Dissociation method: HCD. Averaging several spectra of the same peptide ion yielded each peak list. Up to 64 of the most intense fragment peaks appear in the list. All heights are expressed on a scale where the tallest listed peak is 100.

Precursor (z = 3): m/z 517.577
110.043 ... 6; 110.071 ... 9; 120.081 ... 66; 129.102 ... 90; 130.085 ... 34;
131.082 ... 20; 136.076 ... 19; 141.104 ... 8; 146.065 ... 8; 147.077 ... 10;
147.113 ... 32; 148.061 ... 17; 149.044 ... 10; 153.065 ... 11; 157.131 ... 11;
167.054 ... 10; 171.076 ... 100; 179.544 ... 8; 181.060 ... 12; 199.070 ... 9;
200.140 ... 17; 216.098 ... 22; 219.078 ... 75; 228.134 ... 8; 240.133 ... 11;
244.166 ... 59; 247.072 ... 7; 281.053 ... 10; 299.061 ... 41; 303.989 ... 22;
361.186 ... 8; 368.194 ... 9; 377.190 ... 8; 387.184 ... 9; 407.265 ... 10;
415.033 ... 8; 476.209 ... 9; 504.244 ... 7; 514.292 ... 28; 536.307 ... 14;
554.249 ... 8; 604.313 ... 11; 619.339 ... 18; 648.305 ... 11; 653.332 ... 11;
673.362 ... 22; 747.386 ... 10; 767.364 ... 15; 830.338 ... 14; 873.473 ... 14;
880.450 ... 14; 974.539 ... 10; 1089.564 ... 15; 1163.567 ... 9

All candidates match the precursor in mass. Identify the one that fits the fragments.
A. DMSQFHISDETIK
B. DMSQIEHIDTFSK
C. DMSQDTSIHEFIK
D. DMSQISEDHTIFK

Best fit: C
How many b and y ions does each candidate match? 3 for A, 3 for B, 8 for C and 4 for D.

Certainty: 0.99
Fragment ions: 147.113 (y1), 407.265 (y3), 536.307 (y4), 673.362 (y5), 873.473 (y7), 974.539 (y8), 1089.564 (y9), 247.072 (b2), 129.102 (y1-H2O), 130.085 (y1-NH3), 219.078 (a2), 110.071 (immonium H), 120.081 (immonium F)